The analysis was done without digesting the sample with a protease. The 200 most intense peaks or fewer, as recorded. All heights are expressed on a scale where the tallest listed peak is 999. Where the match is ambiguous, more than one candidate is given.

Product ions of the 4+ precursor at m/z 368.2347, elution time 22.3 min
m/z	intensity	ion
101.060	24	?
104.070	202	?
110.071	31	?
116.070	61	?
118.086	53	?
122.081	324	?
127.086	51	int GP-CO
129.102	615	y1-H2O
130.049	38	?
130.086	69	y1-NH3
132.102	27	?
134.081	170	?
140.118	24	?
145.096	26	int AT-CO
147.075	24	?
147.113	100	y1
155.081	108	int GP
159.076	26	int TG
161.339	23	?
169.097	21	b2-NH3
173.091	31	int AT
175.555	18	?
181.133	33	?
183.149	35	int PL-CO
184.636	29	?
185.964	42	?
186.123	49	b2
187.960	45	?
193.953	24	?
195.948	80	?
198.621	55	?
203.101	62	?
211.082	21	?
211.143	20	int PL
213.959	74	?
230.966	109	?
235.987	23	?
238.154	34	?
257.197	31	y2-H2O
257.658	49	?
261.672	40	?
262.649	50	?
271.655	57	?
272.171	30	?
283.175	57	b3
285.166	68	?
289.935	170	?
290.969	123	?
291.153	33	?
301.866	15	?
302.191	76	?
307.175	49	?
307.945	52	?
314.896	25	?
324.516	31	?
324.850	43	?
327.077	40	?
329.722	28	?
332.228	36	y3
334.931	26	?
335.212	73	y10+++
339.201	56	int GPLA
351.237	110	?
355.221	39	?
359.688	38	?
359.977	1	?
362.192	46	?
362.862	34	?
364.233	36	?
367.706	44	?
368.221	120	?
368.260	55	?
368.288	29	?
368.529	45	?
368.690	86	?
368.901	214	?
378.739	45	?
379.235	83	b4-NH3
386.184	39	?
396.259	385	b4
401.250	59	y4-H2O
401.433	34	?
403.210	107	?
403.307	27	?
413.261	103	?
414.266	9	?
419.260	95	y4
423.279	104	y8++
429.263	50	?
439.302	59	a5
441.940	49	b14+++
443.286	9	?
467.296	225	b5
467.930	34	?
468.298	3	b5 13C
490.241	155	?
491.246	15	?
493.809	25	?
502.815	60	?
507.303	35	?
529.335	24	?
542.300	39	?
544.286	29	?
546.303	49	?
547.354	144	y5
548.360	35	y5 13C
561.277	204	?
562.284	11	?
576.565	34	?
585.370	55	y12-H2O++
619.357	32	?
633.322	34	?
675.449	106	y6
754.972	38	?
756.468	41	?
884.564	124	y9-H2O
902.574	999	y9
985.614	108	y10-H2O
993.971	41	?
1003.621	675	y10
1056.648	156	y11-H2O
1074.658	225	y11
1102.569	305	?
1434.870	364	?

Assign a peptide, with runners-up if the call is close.
KGPLATGGIKKSGKK
Estimated confidence: 0.99

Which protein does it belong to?
Translation machinery-associated protein 7 (TMA7, A1A4Q4), residues 50 to 64 (not unique: other genes encoding it, 1).

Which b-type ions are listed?
b2, b3, b4, b5 and b14.

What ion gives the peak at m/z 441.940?
The peak at m/z 441.940 comes from b14+++, that is, the first 14 residues (KGPLATGGIKKSGK), charge 3+.

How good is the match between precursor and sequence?
The calculated m/z is 368.2345, so the error is +0.5 ppm.